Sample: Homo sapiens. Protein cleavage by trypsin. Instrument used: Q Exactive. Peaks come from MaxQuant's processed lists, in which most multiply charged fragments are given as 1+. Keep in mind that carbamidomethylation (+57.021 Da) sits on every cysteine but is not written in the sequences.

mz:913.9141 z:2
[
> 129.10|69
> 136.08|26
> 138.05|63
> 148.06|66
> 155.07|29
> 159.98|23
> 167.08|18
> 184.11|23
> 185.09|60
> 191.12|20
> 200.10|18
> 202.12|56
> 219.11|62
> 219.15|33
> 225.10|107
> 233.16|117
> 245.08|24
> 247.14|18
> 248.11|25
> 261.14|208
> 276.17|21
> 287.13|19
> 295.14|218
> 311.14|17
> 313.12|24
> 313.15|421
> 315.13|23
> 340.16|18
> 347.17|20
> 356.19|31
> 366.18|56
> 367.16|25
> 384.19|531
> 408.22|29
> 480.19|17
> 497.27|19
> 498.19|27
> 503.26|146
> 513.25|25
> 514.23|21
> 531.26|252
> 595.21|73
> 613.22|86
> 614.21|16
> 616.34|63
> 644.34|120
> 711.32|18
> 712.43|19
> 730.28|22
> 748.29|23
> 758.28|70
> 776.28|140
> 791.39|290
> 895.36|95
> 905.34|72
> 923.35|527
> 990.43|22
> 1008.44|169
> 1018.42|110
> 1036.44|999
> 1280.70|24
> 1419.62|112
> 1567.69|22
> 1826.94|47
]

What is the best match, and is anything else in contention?
- HSASDDYFIPSQAFLE (very high)

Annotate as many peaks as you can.
y1 (148.06), y2 (261.14), y7 (791.39), b2 (225.10), b5 (498.19), b6 (613.22), b7 (776.28), b8 (923.35), b9 (1036.44), b13 (1419.62), b6-H2O (595.21), b7-H2O (758.28), b8-H2O (905.34), b9-H2O (1018.42), a7 (748.29), a8 (895.36), a9 (1008.44), int. PS-H2O (167.08), int. PS (185.09), int. AF-CO (191.12), int. QA (200.10), int. AF (219.11), int. SQA (287.13), int. PSQ-H2O (295.14), int. YF (311.14), int. PSQ (313.15), int. QAF (347.17), int. PSQA (384.19), int. PSQAF (531.26), int. PSQAFL (644.34), Y immonium (136.08)

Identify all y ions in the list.
y1, y2 and y7.

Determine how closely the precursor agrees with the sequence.
Taking 913.9152 as the calculated m/z, the error equals -1.2 ppm.

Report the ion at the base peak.
At m/z 1036.44 the ion is b9, which denotes the first 9 residues (HSASDDYFI), charge 1+.